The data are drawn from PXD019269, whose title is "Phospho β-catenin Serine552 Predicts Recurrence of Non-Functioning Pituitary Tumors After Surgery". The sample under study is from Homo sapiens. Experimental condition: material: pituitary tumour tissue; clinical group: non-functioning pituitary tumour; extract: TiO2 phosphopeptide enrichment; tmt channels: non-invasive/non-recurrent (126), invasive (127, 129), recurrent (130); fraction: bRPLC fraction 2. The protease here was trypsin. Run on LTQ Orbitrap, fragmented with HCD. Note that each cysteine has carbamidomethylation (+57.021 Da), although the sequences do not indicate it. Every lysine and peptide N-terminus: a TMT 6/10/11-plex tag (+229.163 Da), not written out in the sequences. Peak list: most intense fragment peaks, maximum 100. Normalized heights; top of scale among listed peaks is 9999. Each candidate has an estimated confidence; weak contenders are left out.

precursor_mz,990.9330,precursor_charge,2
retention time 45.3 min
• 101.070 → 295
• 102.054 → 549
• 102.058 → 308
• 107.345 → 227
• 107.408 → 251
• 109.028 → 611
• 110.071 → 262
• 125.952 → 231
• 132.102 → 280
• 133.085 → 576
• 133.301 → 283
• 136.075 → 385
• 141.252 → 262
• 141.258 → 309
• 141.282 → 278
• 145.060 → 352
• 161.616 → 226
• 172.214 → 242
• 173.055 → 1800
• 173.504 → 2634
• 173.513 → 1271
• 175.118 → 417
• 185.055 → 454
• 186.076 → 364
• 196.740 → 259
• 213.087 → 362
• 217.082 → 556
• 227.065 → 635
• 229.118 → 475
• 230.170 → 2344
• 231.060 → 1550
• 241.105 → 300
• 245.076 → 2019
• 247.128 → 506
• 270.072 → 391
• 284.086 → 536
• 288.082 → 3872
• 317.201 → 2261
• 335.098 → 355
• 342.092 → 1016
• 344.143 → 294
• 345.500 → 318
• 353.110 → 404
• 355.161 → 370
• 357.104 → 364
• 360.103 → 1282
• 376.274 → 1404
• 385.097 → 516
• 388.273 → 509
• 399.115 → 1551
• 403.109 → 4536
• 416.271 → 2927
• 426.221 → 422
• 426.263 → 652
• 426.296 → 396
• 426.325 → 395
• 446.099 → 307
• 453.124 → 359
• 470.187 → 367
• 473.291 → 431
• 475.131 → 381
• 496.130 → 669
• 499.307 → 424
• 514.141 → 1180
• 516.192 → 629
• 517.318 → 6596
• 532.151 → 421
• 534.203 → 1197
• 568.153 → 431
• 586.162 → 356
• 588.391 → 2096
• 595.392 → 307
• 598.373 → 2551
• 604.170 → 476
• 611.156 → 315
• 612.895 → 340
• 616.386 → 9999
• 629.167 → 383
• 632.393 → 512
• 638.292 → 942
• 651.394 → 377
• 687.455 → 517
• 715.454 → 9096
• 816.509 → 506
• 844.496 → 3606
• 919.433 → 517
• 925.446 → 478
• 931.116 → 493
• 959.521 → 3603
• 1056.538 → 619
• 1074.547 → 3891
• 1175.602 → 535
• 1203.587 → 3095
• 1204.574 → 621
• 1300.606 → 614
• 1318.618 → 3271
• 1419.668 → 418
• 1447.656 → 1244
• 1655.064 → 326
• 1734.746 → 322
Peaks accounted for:
616.386 → b(4)
715.454 → b(5)
517.318 → b(3)
403.109 → DGDD internal
1074.547 → b(8)
288.082 → DGD internal
844.496 → b(6)
959.521 → b(7)
1318.618 → b(10)
1203.587 → b(9)
416.271 → b(2)
598.373 → b(4)-H2O
230.170 → whole tag
317.201 → b(1)
588.391 → a(4)
245.076 → ED internal
173.055 → DG internal
231.060 → DD internal
360.103 → EDD internal
1447.656 → b(11)
534.203 → y(5)
342.092 → EDD-H2O internal
227.065 → ED-H2O internal
516.192 → y(5)-H2O
1056.538 → b(8)-H2O
1300.606 → b(10)-H2O
217.082 → ED-CO internal
102.054 → immonium E
1175.602 → a(9)
687.455 → a(5)
388.273 → a(2)
247.128 → y(2)
229.118 → y(2)-H2O
499.307 → b(3)-H2O
1419.668 → a(11)
475.131 → DDED internal
145.060 → DG-CO internal
1734.746 → b(14)
344.143 → y(3)-H2O
132.102 → y(1)
Candidate: SVTVVEDDEDEDGDDL [0.99]
Modifications: only the fixed ones; Molecular formula: C77[13C]4H126N17[15N]O39; Precursor mass error: -1.0 ppm; Backbone bonds with an ion: 13 of 15; Species: Homo sapiens; Order taken from the database: D12-D14